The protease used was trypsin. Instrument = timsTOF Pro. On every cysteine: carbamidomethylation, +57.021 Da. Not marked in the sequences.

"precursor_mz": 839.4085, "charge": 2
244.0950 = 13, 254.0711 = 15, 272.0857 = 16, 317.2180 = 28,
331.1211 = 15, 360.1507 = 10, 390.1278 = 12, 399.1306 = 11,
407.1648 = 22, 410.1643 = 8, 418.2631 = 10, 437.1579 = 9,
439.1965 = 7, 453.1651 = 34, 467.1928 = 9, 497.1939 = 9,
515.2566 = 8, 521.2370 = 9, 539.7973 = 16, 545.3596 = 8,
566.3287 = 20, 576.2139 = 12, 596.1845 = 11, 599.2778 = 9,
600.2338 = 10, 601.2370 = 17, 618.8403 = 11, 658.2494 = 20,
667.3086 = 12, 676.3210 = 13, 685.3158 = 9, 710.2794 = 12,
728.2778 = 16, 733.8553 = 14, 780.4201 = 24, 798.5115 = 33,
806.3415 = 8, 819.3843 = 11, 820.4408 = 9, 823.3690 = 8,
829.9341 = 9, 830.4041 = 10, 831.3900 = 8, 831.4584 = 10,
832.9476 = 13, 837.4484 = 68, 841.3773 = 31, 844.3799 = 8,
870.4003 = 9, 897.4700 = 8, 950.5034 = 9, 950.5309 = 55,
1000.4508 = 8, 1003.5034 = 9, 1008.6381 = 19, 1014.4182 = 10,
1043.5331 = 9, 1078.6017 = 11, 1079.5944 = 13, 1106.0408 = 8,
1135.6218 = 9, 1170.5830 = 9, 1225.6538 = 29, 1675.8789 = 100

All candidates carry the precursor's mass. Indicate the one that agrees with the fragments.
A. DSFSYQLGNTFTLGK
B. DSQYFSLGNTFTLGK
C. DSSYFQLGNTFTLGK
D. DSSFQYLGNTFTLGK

The answer is C. b and y ions with a match: 10 for A, 8 for B, 12 for C and 7 for D.

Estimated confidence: 99%
Peak annotations:
y3 317.2180
y4 418.2631
y7 780.4201
y8 837.4484
y9 950.5309
y10 1078.6017
y10²⁺ 539.7973
y11 1225.6538
b4 453.1651
b5 600.2338
b6 728.2778
b7 841.3773
b3-H2O 272.0857
b6-H2O 710.2794
b7-H2O 823.3690
precursor-H2O²⁺ 830.4041
int(YFQ) 439.1965